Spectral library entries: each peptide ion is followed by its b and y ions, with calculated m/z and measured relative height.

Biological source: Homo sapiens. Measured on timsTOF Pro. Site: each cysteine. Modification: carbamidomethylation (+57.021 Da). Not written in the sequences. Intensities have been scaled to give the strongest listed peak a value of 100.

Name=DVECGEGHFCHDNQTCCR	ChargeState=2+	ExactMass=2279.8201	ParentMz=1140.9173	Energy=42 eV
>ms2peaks
596.2279 | 47 y(4)+
690.2399 | 50 b(6)+
838.3294 | 31 y(6)+
953.3564 | 63 y(7)+
1250.4459 | 100 y(9)+
1328.4783 | 53 b(11)+

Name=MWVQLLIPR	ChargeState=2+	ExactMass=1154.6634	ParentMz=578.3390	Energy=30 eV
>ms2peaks
272.1717 | 66 y(2)+
318.1271 | 77 b(2)+
385.2558 | 27 y(3)+
417.1955 | 42 b(3)+
498.3398 | 75 y(4)+
611.4239 | 100 y(5)+
658.3381 | 29 b(5)+
739.4825 | 77 y(6)+
838.5509 | 74 y(7)+
1024.6302 | 66 y(8)+

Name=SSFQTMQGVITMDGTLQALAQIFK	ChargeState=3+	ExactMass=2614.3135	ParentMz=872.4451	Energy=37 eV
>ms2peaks
450.1983 | 34 b(4)+
535.3239 | 45 y(4)+
606.3610 | 100 y(5)+
718.3843 | 81 y(13)++
719.4451 | 63 y(6)+
790.4822 | 97 y(7)+
874.9844 | 29 y(16)++
903.4951 | 79 y(17)++
918.5407 | 84 y(8)+
966.4349 | 39 b(9)+
1180.5667 | 16 b(11)+
1435.7614 | 55 y(13)+

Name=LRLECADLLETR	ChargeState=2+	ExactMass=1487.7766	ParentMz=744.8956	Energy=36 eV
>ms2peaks
276.1666 | 90 y(2)+
512.3191 | 36 b(4)+
518.2933 | 72 y(4)+
631.3774 | 51 y(5)+
746.4043 | 100 y(6)+
817.4414 | 20 y(7)+
858.4138 | 24 b(7)+
977.4720 | 31 y(8)+
1213.6245 | 35 b(10)+

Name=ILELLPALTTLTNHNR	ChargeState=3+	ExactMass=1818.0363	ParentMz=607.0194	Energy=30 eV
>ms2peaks
227.1754 | 22 b(2)+
289.1619 | 65 y(2)+
356.2180 | 51 b(3)+
478.7491 | 52 y(8)++
535.2911 | 10 y(9)++
540.2637 | 10 y(4)+
570.8096 | 100 y(10)++
619.3360 | 70 y(11)++
641.3114 | 69 y(5)+
675.8781 | 10 y(12)++
754.3954 | 28 y(6)+
853.4834 | 48 y(15)++
855.4431 | 25 y(7)+
956.4908 | 51 y(8)+
1069.5748 | 28 y(9)+
1237.6648 | 55 y(11)+

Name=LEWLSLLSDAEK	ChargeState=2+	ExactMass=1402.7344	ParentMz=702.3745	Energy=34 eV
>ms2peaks
243.1339 | 15 b(2)+
347.1925 | 15 y(3)+
429.2133 | 100 b(3)+
462.2195 | 29 y(4)+
542.2973 | 40 b(4)+
549.2515 | 28 y(5)+
629.3293 | 57 b(5)+
662.3356 | 33 y(6)+
742.4134 | 25 b(6)+
775.4196 | 8 y(7)+
862.4517 | 44 y(8)+
975.5357 | 15 y(9)+
1161.6150 | 7 y(10)+

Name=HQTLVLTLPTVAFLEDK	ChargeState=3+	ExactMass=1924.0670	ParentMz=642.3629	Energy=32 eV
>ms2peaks
290.1661 | 71 b(5)++
346.7081 | 91 b(6)++
367.1725 | 34 b(3)+
391.1823 | 14 y(3)+
397.2320 | 100 b(7)++
480.2565 | 78 b(4)+
504.2664 | 43 y(4)+
510.2740 | 100 y(9)++
566.8160 | 40 y(10)++
579.3250 | 85 b(5)+
602.3585 | 34 b(11)++
651.3348 | 94 y(5)+
692.4090 | 69 b(6)+
722.3719 | 17 y(6)+
793.4567 | 82 b(7)+
821.4404 | 54 y(7)+
906.5407 | 34 b(8)+
922.4880 | 48 y(8)+
1019.5408 | 100 y(9)+

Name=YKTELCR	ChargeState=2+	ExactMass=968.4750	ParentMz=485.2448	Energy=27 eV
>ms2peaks
335.1496 | 34 y(2)+
448.2337 | 47 y(3)+
577.2762 | 42 y(4)+
678.3239 | 100 y(5)+
806.4189 | 29 y(6)+

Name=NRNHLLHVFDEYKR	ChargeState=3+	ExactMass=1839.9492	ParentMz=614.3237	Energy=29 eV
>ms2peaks
318.1722 | 51 b(5)++
443.2437 | 100 b(7)++
466.2773 | 27 y(3)+
492.7780 | 47 b(8)++
522.2532 | 39 b(4)+
547.2749 | 98 y(8)++
566.3121 | 56 b(9)++
595.3198 | 54 y(4)+
603.8170 | 94 y(9)++
635.3372 | 43 b(5)+
688.3469 | 50 b(11)++
710.3468 | 53 y(5)+
748.4213 | 74 b(6)+
857.4152 | 50 y(6)+
885.4802 | 9 b(7)+
956.4836 | 23 y(7)+
1093.5425 | 50 y(8)+

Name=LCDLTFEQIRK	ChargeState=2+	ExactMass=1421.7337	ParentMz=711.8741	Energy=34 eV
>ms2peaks
389.1489 | 100 b(3)+
416.2980 | 94 y(3)+
603.2807 | 25 b(5)+
673.3992 | 84 y(5)+
750.3491 | 30 b(6)+
820.4676 | 53 y(6)+
921.5153 | 91 y(7)+
1034.5994 | 61 y(8)+
1149.6262 | 32 y(9)+
1309.6569 | 51 y(10)+